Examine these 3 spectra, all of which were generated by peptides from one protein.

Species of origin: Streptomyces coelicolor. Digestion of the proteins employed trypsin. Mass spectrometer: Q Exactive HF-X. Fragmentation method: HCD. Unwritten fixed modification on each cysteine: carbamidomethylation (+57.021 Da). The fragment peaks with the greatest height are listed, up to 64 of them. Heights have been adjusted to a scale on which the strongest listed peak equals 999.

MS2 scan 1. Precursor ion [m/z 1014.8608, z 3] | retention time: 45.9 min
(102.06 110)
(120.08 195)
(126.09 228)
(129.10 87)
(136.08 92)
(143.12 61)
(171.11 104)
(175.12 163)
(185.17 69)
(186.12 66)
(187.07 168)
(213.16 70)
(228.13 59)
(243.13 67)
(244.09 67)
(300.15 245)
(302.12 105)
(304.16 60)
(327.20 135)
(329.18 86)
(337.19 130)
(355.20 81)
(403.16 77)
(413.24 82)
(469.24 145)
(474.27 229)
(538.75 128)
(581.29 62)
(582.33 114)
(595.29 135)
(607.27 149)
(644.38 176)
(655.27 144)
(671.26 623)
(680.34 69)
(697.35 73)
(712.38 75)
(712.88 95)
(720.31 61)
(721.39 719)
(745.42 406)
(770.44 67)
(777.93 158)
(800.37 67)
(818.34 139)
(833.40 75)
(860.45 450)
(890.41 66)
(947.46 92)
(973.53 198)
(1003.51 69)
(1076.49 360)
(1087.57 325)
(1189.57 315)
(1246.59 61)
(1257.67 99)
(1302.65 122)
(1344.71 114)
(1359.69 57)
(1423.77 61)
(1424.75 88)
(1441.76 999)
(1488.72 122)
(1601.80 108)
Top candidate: GEGIGKEEFEILGELPSK(ac)NIDTGLGLER - confident
Fragment ions: Imm-E 102.06, Imm-F 120.08, Imm-K(ac)-NH3 126.09, Imm-K(ac) 143.12, internal GI 171.11, y1+ 175.12, internal GK 186.12, b2+ 187.07, internal NI 228.13, internal EI 243.13, b3+ 244.09, internal EGI 300.15, y2+ 304.16, internal TGLG 329.18, internal PSK(ac)-H2O 337.19, internal PSK(ac) 355.20, internal EILG 413.24, internal PSK(ac)N 469.24, y4+ 474.27, b10++ 538.75, internal PSK(ac)NI 582.33, b11++ 595.29, y6+ 644.38, b13++ 680.34, internal PSK(ac)NID 697.35, y13-H2O++ 712.38, y13-NH3++ 712.88, y13++ 721.39, y7+ 745.42, y14++ 777.93, y8+ 860.45, b9+ 947.46, y9+ 973.53, b10+ 1076.49, y10+ 1087.57, b11+ 1189.57, y11+ 1257.67, b12+ 1302.65, y12+ 1344.71, b13+ 1359.69, y13-H2O+ 1423.77, y13+ 1441.76, b14+ 1488.72, b15+ 1601.80

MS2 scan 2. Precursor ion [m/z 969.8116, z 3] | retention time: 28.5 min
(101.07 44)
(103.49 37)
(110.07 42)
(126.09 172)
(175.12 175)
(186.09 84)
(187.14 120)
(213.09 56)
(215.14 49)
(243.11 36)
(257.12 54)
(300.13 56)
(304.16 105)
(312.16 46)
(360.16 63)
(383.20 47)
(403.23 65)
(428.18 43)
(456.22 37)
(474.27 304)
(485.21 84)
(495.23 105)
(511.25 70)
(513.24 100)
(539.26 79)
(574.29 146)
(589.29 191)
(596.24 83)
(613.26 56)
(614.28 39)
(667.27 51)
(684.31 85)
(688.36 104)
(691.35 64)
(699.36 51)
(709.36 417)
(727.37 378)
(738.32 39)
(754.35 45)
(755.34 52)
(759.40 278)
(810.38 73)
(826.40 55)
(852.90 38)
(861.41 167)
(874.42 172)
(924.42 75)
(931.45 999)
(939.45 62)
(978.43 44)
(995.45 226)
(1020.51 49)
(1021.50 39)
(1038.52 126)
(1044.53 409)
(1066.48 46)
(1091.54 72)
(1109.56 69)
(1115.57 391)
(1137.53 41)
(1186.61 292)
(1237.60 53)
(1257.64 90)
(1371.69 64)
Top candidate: TLGGGGGGK(ac)PDVAQGGGQNAAAIGDAVDAVER - confident
Fragment ions: Imm-Q 101.07, Imm-K(ac)-NH3 126.09, y1+ 175.12, internal QG 186.09, a2+ 187.14, internal PD 213.09, b2+ 215.14, internal QN 243.11, internal AQG 257.12, internal GQN 300.13, y2+ 304.16, internal PDV 312.16, internal K(ac)PD 383.20, y3+ 403.23, y4+ 474.27, b12-NH3++ 511.25, b8-H2O+ 539.26, y5+ 589.29, y6+ 688.36, b9-H2O+ 709.36, b9+ 727.37, y7+ 759.40, b20-NH3++ 852.90, b20++ 861.41, y8+ 874.42, y9+ 931.45, b11+ 939.45, b12-H2O+ 1020.51, b12-NH3+ 1021.50, b12+ 1038.52, y10+ 1044.53, b13-H2O+ 1091.54, b13+ 1109.56, y11+ 1115.57, y12+ 1186.61, y13+ 1257.64, y14+ 1371.69

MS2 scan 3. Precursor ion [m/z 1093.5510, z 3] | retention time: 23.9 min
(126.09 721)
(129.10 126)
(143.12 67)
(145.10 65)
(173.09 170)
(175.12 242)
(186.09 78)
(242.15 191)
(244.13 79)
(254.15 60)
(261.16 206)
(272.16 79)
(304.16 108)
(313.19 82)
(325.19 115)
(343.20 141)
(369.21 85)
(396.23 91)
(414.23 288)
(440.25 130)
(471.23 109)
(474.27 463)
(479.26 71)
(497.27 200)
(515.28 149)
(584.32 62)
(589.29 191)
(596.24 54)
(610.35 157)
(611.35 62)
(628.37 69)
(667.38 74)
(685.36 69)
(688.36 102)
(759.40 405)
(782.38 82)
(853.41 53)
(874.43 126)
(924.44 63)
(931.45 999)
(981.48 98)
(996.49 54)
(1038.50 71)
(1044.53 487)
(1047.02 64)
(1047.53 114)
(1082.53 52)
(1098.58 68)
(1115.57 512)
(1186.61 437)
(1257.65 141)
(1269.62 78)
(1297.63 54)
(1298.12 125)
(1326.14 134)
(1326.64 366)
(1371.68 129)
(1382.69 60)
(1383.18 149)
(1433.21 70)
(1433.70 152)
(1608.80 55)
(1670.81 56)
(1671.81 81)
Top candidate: TAAK(ac)TLGGGGGGKPDVAQGGGQNAAAIGDAVDAVER - confident
Fragment ions: Imm-K(ac)-NH3 126.09, Imm-K(ac) 143.12, a2+ 145.10, b2+ 173.09, y1+ 175.12, internal QG 186.09, internal AK(ac) 242.15, b3+ 244.13, internal K(ac)T-H2O 254.15, internal K(ac)T 272.16, y2+ 304.16, internal AAK(ac) 313.19, b7++ 343.20, b4-H2O+ 396.23, b4+ 414.23, internal KPDV 440.25, y4+ 474.27, b5-H2O+ 497.27, b5+ 515.28, y5+ 589.29, b6-H2O+ 610.35, b6+ 628.37, b7-H2O+ 667.38, y6+ 688.36, y7+ 759.40, y8+ 874.43, y9+ 931.45, b24-NH3++ 1038.50, y10+ 1044.53, b24++ 1047.02, b24++ iso1 1047.53, b25++ 1082.53, b13+ 1098.58, y11+ 1115.57, y12+ 1186.61, y13+ 1257.65, y29++ 1297.63, y29++ iso1 1298.12, y30++ 1326.14, y30++ iso1 1326.64, y14+ 1371.68, y31++ 1382.69, y32++ 1433.21, y32++ iso1 1433.70, y18+ 1670.81, y18+ iso1 1671.81

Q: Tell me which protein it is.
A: Alanine--tRNA ligase (alaS, Q9KXP9).

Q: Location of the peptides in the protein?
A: GEGIGKEEFEILGELPSKNIDTGLGLER (209-236), TAAKTLGGGGGGKPDVAQGGGQNAAAIGDAVDAVER (848-883), TLGGGGGGKPDVAQGGGQNAAAIGDAVDAVER (852-883).

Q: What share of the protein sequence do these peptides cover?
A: Residues covered: 64; residues in the protein: 890; coverage: 7%.